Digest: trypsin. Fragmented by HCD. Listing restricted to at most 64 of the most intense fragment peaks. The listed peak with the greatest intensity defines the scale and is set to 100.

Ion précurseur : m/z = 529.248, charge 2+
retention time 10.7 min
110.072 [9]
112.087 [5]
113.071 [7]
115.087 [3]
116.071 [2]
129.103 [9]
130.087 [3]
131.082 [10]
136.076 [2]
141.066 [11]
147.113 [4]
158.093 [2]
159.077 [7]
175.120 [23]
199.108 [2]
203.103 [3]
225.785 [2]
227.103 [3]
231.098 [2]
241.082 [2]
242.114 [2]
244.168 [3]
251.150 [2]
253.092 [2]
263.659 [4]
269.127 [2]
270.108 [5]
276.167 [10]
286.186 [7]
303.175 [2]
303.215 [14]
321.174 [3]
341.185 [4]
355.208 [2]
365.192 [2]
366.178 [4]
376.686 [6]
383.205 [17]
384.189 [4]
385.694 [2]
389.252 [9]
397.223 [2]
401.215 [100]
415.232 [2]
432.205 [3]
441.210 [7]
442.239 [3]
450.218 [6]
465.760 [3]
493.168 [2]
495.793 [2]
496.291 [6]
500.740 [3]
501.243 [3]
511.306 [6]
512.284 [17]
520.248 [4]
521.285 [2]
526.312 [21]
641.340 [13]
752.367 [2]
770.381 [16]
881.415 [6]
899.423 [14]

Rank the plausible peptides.
GTEEDHLTR - 99%

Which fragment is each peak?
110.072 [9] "immonium H"
112.087 [5] "immonium R-NH3"
113.071 [7] "unknown"
115.087 [3] "unknown"
116.071 [2] "unknown"
129.103 [9] "unknown"
130.087 [3] "unknown"
131.082 [10] "a2"
136.076 [2] "unknown"
141.066 [11] "b2-H2O"
147.113 [4] "unknown"
158.093 [2] "y1-NH3"
159.077 [7] "b2"
175.120 [23] "y1"
199.108 [2] "unknown"
203.103 [3] "internal TE-CO"
225.785 [2] "unknown"
227.103 [3] "unknown"
231.098 [2] "internal TE"
241.082 [2] "unknown"
242.114 [2] "unknown"
244.168 [3] "unknown"
251.150 [2] "internal HL"
253.092 [2] "internal DH"
263.659 [4] "y4^2"
269.127 [2] "unknown"
270.108 [5] "b3-H2O"
276.167 [10] "y2"
286.186 [7] "unknown"
303.175 [2] "unknown"
303.215 [14] "unknown"
321.174 [3] "y5^2"
341.185 [4] "unknown"
355.208 [2] "unknown"
365.192 [2] "unknown"
366.178 [4] "internal DHL"
376.686 [6] "y6-H2O^2"
383.205 [17] "unknown"
384.189 [4] "unknown"
385.694 [2] "y6^2"
389.252 [9] "y3"
397.223 [2] "unknown"
401.215 [100] "unknown"
415.232 [2] "unknown"
432.205 [3] "unknown"
441.210 [7] "y7-H2O^2"
442.239 [3] "unknown"
450.218 [6] "y7^2"
465.760 [3] "unknown"
493.168 [2] "unknown"
495.793 [2] "unknown"
496.291 [6] "unknown"
500.740 [3] "y8^2"
501.243 [3] "y8^2 iso1"
511.306 [6] "unknown"
512.284 [17] "unknown"
520.248 [4] "prec-H2O^2"
521.285 [2] "unknown"
526.312 [21] "y4"
641.340 [13] "y5"
752.367 [2] "y6-H2O"
770.381 [16] "y6"
881.415 [6] "y7-H2O"
899.423 [14] "y7"

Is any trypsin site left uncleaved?
None present.